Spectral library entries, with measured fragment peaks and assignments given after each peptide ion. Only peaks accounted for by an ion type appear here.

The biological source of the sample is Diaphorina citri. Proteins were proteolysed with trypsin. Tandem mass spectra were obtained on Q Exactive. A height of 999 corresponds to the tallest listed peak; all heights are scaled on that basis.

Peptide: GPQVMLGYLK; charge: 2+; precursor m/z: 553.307
- (84.045,353) = imm. Q-NH3
- (84.081,248) = imm. K-NH3
- (86.097,559) = imm. L/I
- (101.071,999) = imm. Q
- (127.087,636) = a2
- (129.102,441) = y1-H2O
- (130.086,99) = y1-NH3
- (136.076,326) = imm. Y
- (147.113,312) = y1
- (155.081,375) = b2
- (226.118,119) = int PQ
- (242.186,70) = y2-H2O
- (245.132,73) = int ML
- (260.197,153) = y2
- (283.139,277) = b3
- (334.174,158) = int LGY
- (480.281,215) = y4
- (593.367,152) = y5
- (724.404,308) = y6
- (823.472,171) = y7
- (824.474,174) = y7 13C
How sure: 99%

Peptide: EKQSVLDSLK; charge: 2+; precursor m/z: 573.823
- (84.045,96) = imm. E-H2O
- (84.081,431) = imm. K-NH3
- (86.097,345) = imm. L/I
- (101.071,73) = imm. Q
- (101.108,28) = imm. K
- (102.055,35) = a1
- (129.102,999) = y1-H2O
- (130.086,146) = y1-NH3
- (147.113,231) = y1
- (201.123,23) = int SL
- (203.066,24) = int DS
- (229.118,23) = int LD
- (240.134,401) = b2-H2O
- (258.144,50) = b2
- (260.196,61) = y2
- (315.165,26) = int QSV
- (347.227,135) = y3
- (368.191,80) = b3-H2O
- (386.203,61) = b3
- (462.254,76) = y4
- (509.295,31) = y9++
- (554.296,21) = b5-H2O
- (564.817,83) = prec-H2O++
- (565.319,84) = prec-H2O++ 13C
- (674.407,69) = y6
- (761.439,209) = y7
- (782.407,26) = b7-H2O
- (871.486,32) = y8-H2O
- (872.473,113) = y8-NH3
- (887.440,23) = b8
- (889.495,77) = y8
How sure: 99%